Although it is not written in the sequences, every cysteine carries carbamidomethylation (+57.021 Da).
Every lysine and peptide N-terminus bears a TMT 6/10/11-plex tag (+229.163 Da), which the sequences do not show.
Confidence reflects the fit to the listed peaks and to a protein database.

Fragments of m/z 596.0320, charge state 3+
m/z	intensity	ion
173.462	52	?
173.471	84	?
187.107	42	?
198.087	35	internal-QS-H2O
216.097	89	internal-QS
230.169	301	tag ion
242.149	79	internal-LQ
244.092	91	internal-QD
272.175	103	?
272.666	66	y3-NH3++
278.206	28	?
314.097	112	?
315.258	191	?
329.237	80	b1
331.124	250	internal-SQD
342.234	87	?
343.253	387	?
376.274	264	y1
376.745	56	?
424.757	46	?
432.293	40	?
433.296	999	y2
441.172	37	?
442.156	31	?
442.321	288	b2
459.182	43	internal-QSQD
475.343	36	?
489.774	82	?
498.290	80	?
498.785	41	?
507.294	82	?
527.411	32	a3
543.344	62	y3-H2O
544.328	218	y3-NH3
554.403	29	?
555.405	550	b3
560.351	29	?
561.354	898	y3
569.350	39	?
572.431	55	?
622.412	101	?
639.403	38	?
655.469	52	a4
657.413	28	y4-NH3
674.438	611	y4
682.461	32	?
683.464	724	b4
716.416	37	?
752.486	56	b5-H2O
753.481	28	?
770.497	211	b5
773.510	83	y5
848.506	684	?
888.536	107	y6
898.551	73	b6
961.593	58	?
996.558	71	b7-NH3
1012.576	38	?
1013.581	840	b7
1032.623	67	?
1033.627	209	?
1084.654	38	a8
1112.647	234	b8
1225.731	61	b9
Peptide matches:
#1 VLLQSQDVLQGK (99%)
Precursor error: -1.3 ppm | Share of listed intensity explained: 71% | Source protein: Peptide hydrolase (CTHT_0036100, G0S799) | Protein's organism: Chaetomium thermophilum

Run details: The biological material was derived from Thermochaetoides thermophila. Sample conditions: strain: CGMCC 3.17990; material: mycelium; medium: CCM medium; time: 3 days growth; temperature: 30, 50 and 55 °C mixed in one TMT set; fraction: 15. The enzyme used for digestion was trypsin. The fragmentation method was HCD, and the measurements were made on Q Exactive Plus.